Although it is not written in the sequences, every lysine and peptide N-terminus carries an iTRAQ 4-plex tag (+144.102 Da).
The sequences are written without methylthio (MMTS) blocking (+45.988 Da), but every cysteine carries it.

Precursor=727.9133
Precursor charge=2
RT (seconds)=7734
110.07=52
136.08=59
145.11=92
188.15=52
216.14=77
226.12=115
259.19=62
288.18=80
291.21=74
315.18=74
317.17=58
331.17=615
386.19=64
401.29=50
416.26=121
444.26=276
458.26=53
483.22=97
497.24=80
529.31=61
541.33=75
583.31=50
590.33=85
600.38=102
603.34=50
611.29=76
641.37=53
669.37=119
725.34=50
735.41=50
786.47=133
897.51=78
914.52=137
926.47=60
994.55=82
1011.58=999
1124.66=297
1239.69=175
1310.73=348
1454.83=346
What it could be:
1) ADLPQWAQILR [99%]
Chemical formula: C64[13C]3H107N18[15N]O17
Theoretical neutral mass: 1453.8163 Da
Matched intensity: 70%
Bonds covered: 8 of 10
Taxon: Acidithiobacillus ferrooxidans
Measured neutral mass: 1453.812 Da
Order taken from the database: I9-R11
Identified fragments: a1+ 188.15, b1+ 216.14, internal PQ 226.12, b2+ 331.17, y3+ 401.29, a3+ 416.26, b3+ 444.26, y5+ 600.38, internal PQWAQ 611.29, b5+ 669.37, y6+ 786.47, y7-NH3+ 897.51, y7+ 914.52, b7+ 926.47, y8-NH3+ 994.55, y8+ 1011.58, y9+ 1124.66, y10+ 1239.69, precursor+ 1454.83

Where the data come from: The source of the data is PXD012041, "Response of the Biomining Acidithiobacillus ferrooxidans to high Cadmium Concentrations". The origin of the sample is Acidithiobacillus ferrooxidans ATCC 53993. Sample details: strain: ATCC 53993; material: cells; itraq mix: control (114), adapted to 100 mM CdSO4 (115), 60 min shock in 75 mM CdSO4 (116). Digestion of the proteins employed trypsin. The measurements were made on TripleTOF 5600.